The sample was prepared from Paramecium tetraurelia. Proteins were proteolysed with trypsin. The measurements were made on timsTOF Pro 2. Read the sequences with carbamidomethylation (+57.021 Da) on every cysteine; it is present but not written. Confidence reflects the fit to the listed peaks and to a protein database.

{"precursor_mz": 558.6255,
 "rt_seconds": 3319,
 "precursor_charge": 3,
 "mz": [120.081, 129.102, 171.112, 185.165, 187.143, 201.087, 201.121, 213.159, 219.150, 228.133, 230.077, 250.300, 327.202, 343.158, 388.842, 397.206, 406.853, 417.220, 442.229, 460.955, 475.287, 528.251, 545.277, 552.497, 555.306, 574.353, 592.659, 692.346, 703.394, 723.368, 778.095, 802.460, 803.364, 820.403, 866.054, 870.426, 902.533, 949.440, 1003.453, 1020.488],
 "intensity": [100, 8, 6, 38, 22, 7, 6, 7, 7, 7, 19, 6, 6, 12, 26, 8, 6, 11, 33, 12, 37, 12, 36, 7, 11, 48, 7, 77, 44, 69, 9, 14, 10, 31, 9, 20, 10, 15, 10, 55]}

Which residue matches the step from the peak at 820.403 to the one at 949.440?
Observed 129.037, residue mass 129.043, matched to glutamate (E).

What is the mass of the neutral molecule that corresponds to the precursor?
In daltons, 1672.855, from (m/z − 1.00728) × 3.

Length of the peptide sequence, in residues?
Its length is 14 residues.

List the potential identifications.
#1 VIDNLVAEQFQNQR (confidence 99%)

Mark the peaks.
417.220 is y3 | 545.277 is y4 | 692.346 is y5 | 820.403 is y6 | 949.440 is y7 | 1020.488 is y8 | 213.159 is b2 | 442.229 is b4 | 528.251 is y4-NH3 | 1003.453 is y8-NH3 | 185.165 is a2 | 171.112 is int(VA) | 201.087 is int(AE) | 228.133 is int(NL) | 230.077 is int(DN) | 327.202 is int(NLV) | 343.158 is int(IDN) | 120.081 is F immonium

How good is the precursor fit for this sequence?
The deviation from the calculated m/z of 558.6250 is +0.8 ppm.